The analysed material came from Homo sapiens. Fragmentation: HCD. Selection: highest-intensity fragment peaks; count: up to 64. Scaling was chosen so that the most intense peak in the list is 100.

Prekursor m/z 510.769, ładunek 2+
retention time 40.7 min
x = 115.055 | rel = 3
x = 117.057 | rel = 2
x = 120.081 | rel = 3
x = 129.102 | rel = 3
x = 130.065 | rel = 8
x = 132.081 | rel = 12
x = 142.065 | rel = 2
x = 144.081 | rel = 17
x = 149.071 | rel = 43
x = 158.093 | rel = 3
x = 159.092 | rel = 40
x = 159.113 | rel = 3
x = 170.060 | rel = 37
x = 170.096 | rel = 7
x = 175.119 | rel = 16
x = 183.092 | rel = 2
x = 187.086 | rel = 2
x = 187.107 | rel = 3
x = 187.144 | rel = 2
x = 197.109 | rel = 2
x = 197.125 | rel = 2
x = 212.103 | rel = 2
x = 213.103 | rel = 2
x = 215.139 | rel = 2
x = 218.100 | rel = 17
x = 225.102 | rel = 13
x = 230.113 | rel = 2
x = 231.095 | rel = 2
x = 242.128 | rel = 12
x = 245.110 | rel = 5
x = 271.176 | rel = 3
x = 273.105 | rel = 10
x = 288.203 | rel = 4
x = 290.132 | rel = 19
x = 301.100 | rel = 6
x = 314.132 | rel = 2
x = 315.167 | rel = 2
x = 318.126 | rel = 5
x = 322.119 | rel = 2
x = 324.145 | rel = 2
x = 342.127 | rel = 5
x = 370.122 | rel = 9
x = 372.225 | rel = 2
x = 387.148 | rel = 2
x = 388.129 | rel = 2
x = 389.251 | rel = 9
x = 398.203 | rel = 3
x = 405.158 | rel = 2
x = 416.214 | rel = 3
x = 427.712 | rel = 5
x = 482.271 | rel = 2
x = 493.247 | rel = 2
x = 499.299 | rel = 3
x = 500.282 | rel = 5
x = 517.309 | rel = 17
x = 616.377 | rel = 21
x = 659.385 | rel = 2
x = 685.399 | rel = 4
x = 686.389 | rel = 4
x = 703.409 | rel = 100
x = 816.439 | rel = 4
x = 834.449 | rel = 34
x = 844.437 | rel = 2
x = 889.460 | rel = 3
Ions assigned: 703.409 -> y6; 159.092 -> Imm-W; 834.449 -> y7; 616.377 -> y5; 290.132 -> a2; 517.309 -> y4; 175.119 -> y1; 389.251 -> y3; 500.282 -> y4-NH3; 318.126 -> b2; 816.439 -> y7-H2O; 685.399 -> y6-H2O; 686.389 -> y6-NH3; 288.203 -> y2; 499.299 -> y4-H2O; 158.093 -> y1-NH3; 416.214 -> internal SVQT; 159.113 -> internal SV-CO; 187.107 -> internal SV; 271.176 -> y2-NH3; 187.144 -> internal TI-CO; 212.103 -> internal QT-H2O; 215.139 -> internal TI; 372.225 -> y3-NH3; 405.158 -> b3; 387.148 -> b3-H2O; 230.113 -> internal QT; 315.167 -> internal SVQ
Suggested sequence: WMSVQTIR - 0.99
PTMs: none | Calculated mass: 1019.5222 Da | Source protein: Polyglutamylase complex subunit TTLL1 (TTLL1, O95922) | Species: Homo sapiens | Measured neutral mass: 1019.523 Da | Order taken from the database: none